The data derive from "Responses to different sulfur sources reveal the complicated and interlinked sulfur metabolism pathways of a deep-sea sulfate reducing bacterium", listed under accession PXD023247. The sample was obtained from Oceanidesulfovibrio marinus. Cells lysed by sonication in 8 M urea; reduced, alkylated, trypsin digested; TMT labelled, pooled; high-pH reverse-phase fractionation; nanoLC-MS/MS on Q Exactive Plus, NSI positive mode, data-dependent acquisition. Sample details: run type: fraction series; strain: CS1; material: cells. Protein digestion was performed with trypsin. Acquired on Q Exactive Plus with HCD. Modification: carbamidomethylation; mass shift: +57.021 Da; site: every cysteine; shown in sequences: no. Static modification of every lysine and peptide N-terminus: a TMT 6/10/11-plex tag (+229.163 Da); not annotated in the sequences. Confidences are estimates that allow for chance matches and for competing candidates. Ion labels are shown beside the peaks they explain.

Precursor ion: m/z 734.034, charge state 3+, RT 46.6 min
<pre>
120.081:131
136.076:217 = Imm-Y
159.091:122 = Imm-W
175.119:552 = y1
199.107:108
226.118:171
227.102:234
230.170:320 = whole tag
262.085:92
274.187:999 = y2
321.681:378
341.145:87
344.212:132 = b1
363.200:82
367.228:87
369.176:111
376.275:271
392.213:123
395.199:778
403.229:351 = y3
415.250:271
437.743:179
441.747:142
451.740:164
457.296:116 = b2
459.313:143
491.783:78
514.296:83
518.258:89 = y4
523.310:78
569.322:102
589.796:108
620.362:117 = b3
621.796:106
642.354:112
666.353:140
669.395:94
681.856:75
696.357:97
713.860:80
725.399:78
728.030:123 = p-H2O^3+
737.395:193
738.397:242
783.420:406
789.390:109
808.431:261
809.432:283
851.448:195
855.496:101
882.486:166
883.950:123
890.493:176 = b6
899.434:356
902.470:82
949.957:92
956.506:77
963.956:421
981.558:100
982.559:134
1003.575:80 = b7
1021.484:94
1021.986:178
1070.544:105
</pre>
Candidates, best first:
  NIYVGNLPWSASEDEVR with a sodium ion in place of a proton (+21.982 Da); the site is not settled (confidence 90%)
Protein match: RNA-binding protein (DQK91_13565, A0A6P1ZFQ6)
Protein positions: 4-20
Organism: Oceanidesulfovibrio marinus
Measured neutral mass: 2199.080 Da